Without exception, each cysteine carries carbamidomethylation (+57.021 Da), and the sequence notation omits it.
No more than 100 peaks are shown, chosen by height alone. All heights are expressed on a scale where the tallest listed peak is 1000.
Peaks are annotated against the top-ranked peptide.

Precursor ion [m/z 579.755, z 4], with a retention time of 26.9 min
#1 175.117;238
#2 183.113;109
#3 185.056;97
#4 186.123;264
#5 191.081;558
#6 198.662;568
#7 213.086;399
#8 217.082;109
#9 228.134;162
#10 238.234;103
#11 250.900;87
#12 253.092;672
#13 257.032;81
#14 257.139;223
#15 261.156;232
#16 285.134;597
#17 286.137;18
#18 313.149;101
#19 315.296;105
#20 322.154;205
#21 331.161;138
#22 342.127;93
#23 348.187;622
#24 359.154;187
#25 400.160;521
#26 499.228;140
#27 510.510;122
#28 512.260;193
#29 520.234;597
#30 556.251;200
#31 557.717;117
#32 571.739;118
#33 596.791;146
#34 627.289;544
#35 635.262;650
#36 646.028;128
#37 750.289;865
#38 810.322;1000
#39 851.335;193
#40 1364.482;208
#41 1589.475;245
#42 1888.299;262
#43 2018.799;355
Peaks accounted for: [(261.156, "y2 +NK"), (348.187, "y3 +S"), (520.234, "y5 +GD"), (635.262, "y6 +D"), (750.289, "y7 +D"), (851.335, "y8 +T"), (228.134, "b3 +AGV"), (512.260, "b5 +FH"), (627.289, "b6 +D"), (331.161, "y3-NH3"), (342.127, "int(PDE)"), (359.154, "int(EQT)"), (400.160, "int(FHD)"), (499.228, "int(VFHD)")]
Peptide call: AGVFHDPSGKPDEQTDDGDSNK
Match confidence: fairly confident, 90%
PTMs: none
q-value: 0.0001
Order not fixed by the main ion series: A1-V3, F4-H5, P7-Q14, G18-D19, N21-K22

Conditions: In terms of species, the sample is from Schistosoma mansoni. Experimental condition: material: esophageal fragment of adult worm; time: adult, 45 days after mouse infection. The sample was digested using trypsin. Data were collected on Q Exactive HF.